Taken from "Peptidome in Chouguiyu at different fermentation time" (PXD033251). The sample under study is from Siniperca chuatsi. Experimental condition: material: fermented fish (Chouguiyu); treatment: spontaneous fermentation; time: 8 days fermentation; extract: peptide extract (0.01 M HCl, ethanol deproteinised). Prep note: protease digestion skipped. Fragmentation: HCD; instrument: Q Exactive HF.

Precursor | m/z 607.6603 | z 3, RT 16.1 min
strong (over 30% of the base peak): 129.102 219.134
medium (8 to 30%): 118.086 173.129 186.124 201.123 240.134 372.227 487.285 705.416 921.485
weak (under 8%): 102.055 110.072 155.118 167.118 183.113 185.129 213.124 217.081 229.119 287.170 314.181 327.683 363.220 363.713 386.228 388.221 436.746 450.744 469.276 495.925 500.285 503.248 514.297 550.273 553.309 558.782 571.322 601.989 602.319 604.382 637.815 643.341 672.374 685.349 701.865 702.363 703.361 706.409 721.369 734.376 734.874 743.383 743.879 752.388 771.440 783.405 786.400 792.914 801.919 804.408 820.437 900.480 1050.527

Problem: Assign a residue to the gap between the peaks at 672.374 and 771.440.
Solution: A residue mass of 99.068, that of valine (V), matches the observed gap of 99.066.

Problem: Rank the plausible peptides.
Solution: KEGGKATVETDTGKTVTV
Confidence in the match: 99%
Alternative assignments: none close

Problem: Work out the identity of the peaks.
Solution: E immonium = 102.055, y1 = 118.086, int(GK) = 186.124, y2-H2O = 201.123, int(TD) = 217.081, y2 = 219.134, int(VE) = 229.119, b2-H2O = 240.134, a3 = 287.170, int(GGKA) = 314.181, b7-H2O^2 = 327.683, b8^2 = 386.228, int(TGKT) = 388.221, b9^2 = 450.744, b5 = 500.285, b11-NH3^2 = 550.273, b6-H2O = 553.309, b11^2 = 558.782, b6 = 571.322, precursor-NH3^3 = 601.989, precursor-NH3^3 isotope = 602.319, b13^2 = 637.815, b7 = 672.374, b14^2 = 701.865, b14^2 isotope = 702.363, y7 = 705.416, b15-H2O^2 = 743.383, b15-NH3^2 = 743.879, b15^2 = 752.388, b8 = 771.440, b16-H2O^2 = 792.914, b16^2 = 801.919, y8 = 820.437, b9 = 900.480, y9 = 921.485, y10 = 1050.527

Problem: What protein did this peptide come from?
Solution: Fast skeletal muscle myosin heavy chain isoform 2 (G0YU49), residues 55 to 72 (other genes whose proteins hold it: 3).